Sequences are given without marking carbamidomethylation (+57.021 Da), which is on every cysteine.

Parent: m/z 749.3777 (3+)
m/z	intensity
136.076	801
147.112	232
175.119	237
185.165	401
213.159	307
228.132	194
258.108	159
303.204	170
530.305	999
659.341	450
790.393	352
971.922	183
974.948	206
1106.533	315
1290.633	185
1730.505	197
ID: VLTPEDAMVALNTTMEGLNAR (confidence 90%)
Elemental formula: C94H160N26O33S2 | Calculated mass: 2245.1083 Da | Explained intensity: 64% | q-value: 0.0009 | Protein match: Nucleoside-diphosphate kinase (Tb10.6k15.3460, Q38AP0) | Residues: 96-116 | Species: Trypanosoma brucei | Neutral mass: 2245.111 Da | Residues the ladder does not order: V1-L2, T3-V9, A10-L11, N12-T14, G17-A20
Peak identities:
ion	m/z
y1	175.119
a2	185.165
b2	213.159
LN internal	228.132
y5	530.305
y6	659.341
y7	790.393
y10	1106.533
y12	1290.633

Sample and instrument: The specimen is from Trypanosoma brucei. The sample: material: cells; time: bloodstream form. Cleavage enzyme: trypsin. Acquired on Q Exactive. Note that fragments of known charge are reported as if singly charged.